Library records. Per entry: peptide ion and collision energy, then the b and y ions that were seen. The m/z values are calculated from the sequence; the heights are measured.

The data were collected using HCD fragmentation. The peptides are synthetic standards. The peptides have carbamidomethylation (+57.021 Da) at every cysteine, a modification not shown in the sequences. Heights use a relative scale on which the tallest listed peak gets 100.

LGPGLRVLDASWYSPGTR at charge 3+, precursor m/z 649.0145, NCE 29
[
x=171.113 y=4 <b(2)>
x=175.119 y=2 <y(1)>
x=215.624 y=11 <y(4)^2>
x=259.140 y=6 <y(5)^2>
x=333.188 y=1 <y(3)>
x=340.672 y=4 <y(6)^2>
x=430.241 y=49 <y(4)>
x=433.711 y=2 <y(7)^2>
x=461.279 y=2 <b(9)^2>
x=496.798 y=3 <b(10)^2>
x=517.273 y=78 <y(5)>
x=540.314 y=6 <b(11)^2>
x=633.354 y=2 <b(12)^2>
x=680.336 y=100 <y(6)>
x=693.441 y=4 <b(7)>
x=754.386 y=4 <y(13)^2>
x=806.525 y=2 <b(8)>
x=810.928 y=2 <y(14)^2>
x=839.439 y=7 <y(15)^2>
x=866.416 y=23 <y(7)>
x=887.965 y=14 <y(16)^2>
x=916.476 y=29 <y(17)^2>
x=921.552 y=11 <b(9)>
x=953.448 y=9 <y(8)>
x=992.589 y=15 <b(10)>
x=1024.485 y=4 <y(9)>
x=1079.621 y=34 <b(11)>
x=1139.512 y=2 <y(10)>
x=1265.700 y=15 <b(12)>
]

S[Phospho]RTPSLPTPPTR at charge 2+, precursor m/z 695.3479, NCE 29
[
x=175.119 y=22 <y(1)>
x=324.107 y=13 <b(2)>
x=425.154 y=10 <b(3)>
x=470.272 y=28 <y(4)>
x=611.849 y=100 <y(11)^2>
x=668.373 y=44 <y(6)>
x=722.323 y=7 <b(6)>
x=781.457 y=8 <y(7)>
x=920.424 y=7 <b(8)>
x=965.541 y=43 <y(9)>
x=1066.589 y=36 <y(10)>
]

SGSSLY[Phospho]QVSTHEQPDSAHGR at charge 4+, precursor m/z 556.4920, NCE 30
[
x=145.061 y=40 <b(2)>
x=185.103 y=19 <y(3)^2>
x=220.622 y=2 <y(4)^2>
x=232.093 y=22 <b(3)>
x=232.140 y=12 <y(2)>
x=264.138 y=24 <y(5)^2>
x=319.125 y=3 <b(4)>
x=369.199 y=22 <y(3)>
x=370.178 y=28 <y(7)^2>
x=378.508 y=5 <y(10)^3>
x=440.236 y=11 <y(4)>
x=441.201 y=13 <y(12)^3>
x=474.224 y=5 <y(13)^3>
x=498.728 y=29 <y(9)^2>
x=527.268 y=28 <y(5)>
x=567.258 y=24 <y(10)^2>
x=597.920 y=31 <y(15)^3>
x=617.782 y=15 <y(11)^2>
x=635.614 y=42 <y(16)^3>
x=642.295 y=9 <y(6)>
x=661.298 y=100 <y(12)^2>
x=664.625 y=16 <y(17)^3>
x=710.832 y=50 <y(13)^2>
x=739.348 y=80 <y(7)>
x=774.861 y=23 <y(14)^2>
x=867.407 y=16 <y(8)>
x=896.376 y=53 <y(15)^2>
x=996.449 y=22 <y(9)>
]

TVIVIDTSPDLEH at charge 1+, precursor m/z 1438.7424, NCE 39
[
x=156.077 y=68 <y(1)>
x=201.123 y=100 <b(2)>
x=285.119 y=18 <y(2)>
x=314.207 y=84 <b(3)>
x=398.203 y=14 <y(3)>
x=413.276 y=22 <b(4)>
x=513.230 y=5 <y(4)>
x=610.283 y=23 <y(5)>
x=697.315 y=5 <y(6)>
x=798.363 y=2 <y(7)>
]

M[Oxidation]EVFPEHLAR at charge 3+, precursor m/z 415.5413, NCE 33
[
x=175.119 y=22 <y(1)>
x=246.156 y=23 <y(2)>
x=248.653 y=37 <y(4)^2>
x=277.085 y=7 <b(2)>
x=313.174 y=4 <y(5)^2>
x=359.240 y=52 <y(3)>
x=361.701 y=100 <y(6)^2>
x=376.154 y=9 <b(3)>
x=435.235 y=26 <y(7)^2>
x=496.299 y=50 <y(4)>
x=523.222 y=1 <b(4)>
x=625.342 y=24 <y(5)>
x=722.394 y=53 <y(6)>
x=869.463 y=4 <y(7)>
]

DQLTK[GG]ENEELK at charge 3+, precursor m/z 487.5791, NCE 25
[
x=147.113 y=15 <y(1)>
x=244.093 y=87 <b(2)>
x=260.197 y=18 <y(2)>
x=316.666 y=2 <y(5)^2>
x=350.685 y=2 <b(5)^2>
x=357.177 y=12 <b(3)>
x=381.187 y=1 <y(6)^2>
x=389.239 y=9 <y(3)>
x=415.206 y=1 <b(6)^2>
x=458.225 y=7 <b(4)>
x=502.256 y=32 <y(7)^2>
x=518.282 y=14 <y(4)>
x=552.780 y=79 <y(8)^2>
x=609.322 y=100 <y(9)^2>
x=632.325 y=24 <y(5)>
x=700.362 y=2 <b(5)>
x=761.368 y=21 <y(6)>
x=829.405 y=2 <b(6)>
x=1003.505 y=5 <y(7)>
x=1104.553 y=1 <y(8)>
]

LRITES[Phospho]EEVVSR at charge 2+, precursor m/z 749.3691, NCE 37
[
x=175.119 y=100 <y(1)>
x=262.151 y=36 <y(2)>
x=270.192 y=46 <b(2)>
x=361.219 y=29 <y(3)>
x=383.277 y=9 <b(3)>
x=460.288 y=50 <y(4)>
x=589.330 y=31 <y(5)>
x=613.367 y=26 <b(5)>
x=718.373 y=27 <y(6)>
x=1038.450 y=9 <b(8)>
x=1137.519 y=10 <b(9)>
]